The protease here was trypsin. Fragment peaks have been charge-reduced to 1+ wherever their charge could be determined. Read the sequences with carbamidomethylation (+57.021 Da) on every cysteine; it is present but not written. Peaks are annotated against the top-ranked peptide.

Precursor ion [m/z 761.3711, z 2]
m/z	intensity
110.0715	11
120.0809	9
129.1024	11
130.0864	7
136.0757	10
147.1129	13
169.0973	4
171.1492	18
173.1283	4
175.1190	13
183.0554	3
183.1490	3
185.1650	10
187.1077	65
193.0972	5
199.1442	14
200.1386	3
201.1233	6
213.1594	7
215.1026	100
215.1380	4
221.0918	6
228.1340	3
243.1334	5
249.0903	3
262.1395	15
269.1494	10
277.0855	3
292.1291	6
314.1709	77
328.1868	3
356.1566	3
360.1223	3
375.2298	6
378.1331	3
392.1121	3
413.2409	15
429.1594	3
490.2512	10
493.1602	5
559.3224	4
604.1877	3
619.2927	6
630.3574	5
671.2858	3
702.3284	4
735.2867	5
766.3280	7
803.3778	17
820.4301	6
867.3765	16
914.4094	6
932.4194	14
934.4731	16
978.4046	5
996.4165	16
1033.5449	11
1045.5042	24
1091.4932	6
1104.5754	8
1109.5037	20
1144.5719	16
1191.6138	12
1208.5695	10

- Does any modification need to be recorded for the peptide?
  Yes, oxidation on M8.

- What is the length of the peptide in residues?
  It has 13 residues.

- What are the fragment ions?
  y1 +K = 147.1129, y2 +D = 262.1395, y4 +DI = 490.2512, y5 +E = 619.2927, y6 +M(+15.99) = 766.3280, y7 +T = 867.3765, y8 +E = 996.4165, y9 +L = 1109.5037, y10 +V = 1208.5695, b2 +DV = 215.1026, b3 +V = 314.1709, b4 +V = 413.2409, y1-H2O = 129.1024, y1-NH3 = 130.0864, y6-CH4SO = 702.3284, y7-CH4SO = 803.3778, y8-CH4SO = 932.4194, y8-H2O = 978.4046, y9-CH4SO = 1045.5042, y9-H2O = 1091.4932, y10-CH4SO = 1144.5719, a2 = 187.1077, int. VV-CO = 171.1492, int. VL-CO = 185.1650, int. VV = 199.1442, int. VL = 213.1594, int. LE-CO = 215.1380, int. LE = 243.1334, int. TM(+15.99) = 249.0903, int. M(+15.99)E = 277.0855, int. ETM(+15.99)-H2O = 360.1223, int. ETM(+15.99) = 378.1331, int. M(+15.99)ED = 392.1121, int. TM(+15.99)ED = 493.1602

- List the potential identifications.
  DVVVLETM(+15.99)EDIDK [99%]

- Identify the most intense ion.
  m/z 215.1026, ion b2, the first 2 residues (DV), charge 1+.

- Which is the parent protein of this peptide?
  Reticulocalbin-3 (LOC118263435, A0A2H1WQL7, Spodoptera frugiperda), residues 195 to 207; number of other genes with the same peptide: 1.

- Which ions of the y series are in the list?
  y1, y2, y4, y5, y6, y7, y8, y9 and y10.